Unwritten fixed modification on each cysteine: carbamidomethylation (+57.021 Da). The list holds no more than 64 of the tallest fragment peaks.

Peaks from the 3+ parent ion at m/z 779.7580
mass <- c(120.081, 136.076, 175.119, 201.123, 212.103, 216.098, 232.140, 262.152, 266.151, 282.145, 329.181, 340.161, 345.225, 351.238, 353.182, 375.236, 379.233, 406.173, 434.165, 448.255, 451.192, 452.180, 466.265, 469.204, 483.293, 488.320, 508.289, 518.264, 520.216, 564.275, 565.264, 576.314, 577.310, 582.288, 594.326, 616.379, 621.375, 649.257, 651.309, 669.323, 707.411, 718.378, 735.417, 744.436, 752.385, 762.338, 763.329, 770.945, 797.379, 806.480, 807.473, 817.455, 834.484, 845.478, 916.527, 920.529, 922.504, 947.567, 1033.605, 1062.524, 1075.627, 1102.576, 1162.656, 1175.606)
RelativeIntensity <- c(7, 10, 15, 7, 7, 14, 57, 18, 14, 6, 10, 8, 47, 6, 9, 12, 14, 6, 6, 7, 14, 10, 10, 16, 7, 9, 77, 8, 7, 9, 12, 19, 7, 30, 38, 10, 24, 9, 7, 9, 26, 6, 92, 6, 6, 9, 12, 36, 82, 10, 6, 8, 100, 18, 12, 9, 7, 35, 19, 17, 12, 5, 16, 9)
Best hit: GPNAEISQPPALSQLVNLYLGR, probability 99%
Modifications: none
Chemical formula: C104H169N29O32
Bonds covered: 16 of 21
Protein match: Ribosome quality control complex subunit TCF25 (TCF25, Q9BQ70)
Position in protein: 484-505
Residues whose order the peaks leave open: G1-A4, P9-A11
Ions assigned: y1 = 175.119, y2 = 232.140, y3 = 345.225, y4 = 508.289, y5 = 621.375, y6 = 735.417, y7 = 834.484, y8 = 947.567, y9 = 1075.627, y10 = 1162.656, y14^2 = 770.945, b4 = 340.161, b5 = 469.204, b6 = 582.288, b7 = 669.323, b8 = 797.379, b11 = 1062.524, b12 = 1175.606, y7-NH3 = 817.455, b5-H2O = 451.192, b5-NH3 = 452.180, b6-H2O = 564.275, b6-NH3 = 565.264, b7-H2O = 651.309, internal IS = 201.123, internal PN = 212.103, internal SQ = 216.098, internal PPA = 266.151, internal ISQ = 329.181, internal PPAL = 379.233, internal PPALS = 466.265, internal PPALSQ = 594.326, immonium Y = 136.076

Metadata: The sample analysed here came from Homo sapiens. Fragmentation was done with HCD.